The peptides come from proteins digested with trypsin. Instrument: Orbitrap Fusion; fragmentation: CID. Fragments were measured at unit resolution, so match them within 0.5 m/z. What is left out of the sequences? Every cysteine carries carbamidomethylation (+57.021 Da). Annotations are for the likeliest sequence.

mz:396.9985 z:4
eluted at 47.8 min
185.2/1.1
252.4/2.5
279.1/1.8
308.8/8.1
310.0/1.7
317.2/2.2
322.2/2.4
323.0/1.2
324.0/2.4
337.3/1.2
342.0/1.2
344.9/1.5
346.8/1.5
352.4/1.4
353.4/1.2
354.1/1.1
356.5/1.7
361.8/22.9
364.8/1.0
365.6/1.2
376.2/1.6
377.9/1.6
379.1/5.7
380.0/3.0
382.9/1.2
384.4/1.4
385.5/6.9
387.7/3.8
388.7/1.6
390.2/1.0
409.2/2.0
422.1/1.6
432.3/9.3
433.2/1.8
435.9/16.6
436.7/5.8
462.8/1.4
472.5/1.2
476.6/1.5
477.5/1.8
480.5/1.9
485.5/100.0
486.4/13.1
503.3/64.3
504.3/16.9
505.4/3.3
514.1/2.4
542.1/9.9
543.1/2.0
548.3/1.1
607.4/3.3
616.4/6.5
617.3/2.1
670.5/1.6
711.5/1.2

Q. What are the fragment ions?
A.
| m/z | ion |
|---|---|
| 317.2 | y3 +AVK |
| 432.3 | y4 +D |
| 503.3 | y5 +A |
| 252.4 | y5^2 |
| 616.4 | y6 +L |
| 308.8 | y6^2 |
| 379.1 | b7^2 |
| 435.9 | b8^2 +N |
| 485.5 | b9^2 +V |
| 542.1 | b10^2 +L |
| 361.8 | b10^3 |
| 433.2 | y4 isotope |
| 504.3 | y5 isotope |
| 617.3 | y6 isotope |

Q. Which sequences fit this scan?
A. KKMLVGVNVLADAVK (confident)

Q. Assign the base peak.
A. The signal at m/z 485.5 corresponds to b9^2, namely the first 9 residues (KKMLVGVNV), charge 2+.

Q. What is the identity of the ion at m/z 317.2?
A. m/z 317.2 is labelled y3, which refers to the last 3 residues (AVK), charge 1+.

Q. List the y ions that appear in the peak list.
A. y3, y4, y5 and y6.